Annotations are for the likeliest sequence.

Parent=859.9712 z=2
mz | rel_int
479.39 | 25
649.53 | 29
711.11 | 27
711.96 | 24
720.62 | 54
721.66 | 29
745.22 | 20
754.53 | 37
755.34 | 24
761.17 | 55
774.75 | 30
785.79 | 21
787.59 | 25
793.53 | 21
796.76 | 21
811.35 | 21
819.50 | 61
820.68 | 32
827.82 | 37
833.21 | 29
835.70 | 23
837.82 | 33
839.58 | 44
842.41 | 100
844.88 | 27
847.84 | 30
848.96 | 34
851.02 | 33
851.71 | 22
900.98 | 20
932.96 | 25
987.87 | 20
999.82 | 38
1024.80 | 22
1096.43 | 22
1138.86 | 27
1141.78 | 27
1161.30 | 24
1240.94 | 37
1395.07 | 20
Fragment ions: y4 479.39 | y6 +AV 649.53 | y7 +A 720.62 | y8 +V 819.50 | y9 +L 932.96 | b8 787.59 | b10 +LV 999.82 | b12 +AA 1141.78 | b13 +V 1240.94 | y15-H2O²⁺ 745.22 | precursor-H2O²⁺ 851.02 | y7 iso1 721.66 | y8 iso1 820.68
Rank 1: VLLSSDGDLVAAVNFAK (prob. 90%)
PTMs: none
Molecular formula: C77H127N19O25
Calculated mass: 1717.9251 Da
Error: +1.6 ppm
Bond coverage: 6 of 16
Observed mass: 1717.928 Da
Residues whose order the peaks leave open: V1-D8, N14-K17

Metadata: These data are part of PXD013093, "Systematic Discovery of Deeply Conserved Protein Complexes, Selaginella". The sample comes from Selaginella moellendorffii. Experimental condition: run type: fraction series; material: green tissue; extract: native protein extract, size exclusion chromatography; fraction: SEC fraction 06. Digestion protease: trypsin. Instrument | Orbitrap Fusion Lumos. Low-resolution MS/MS; allow 0.5 m/z on fragment masses.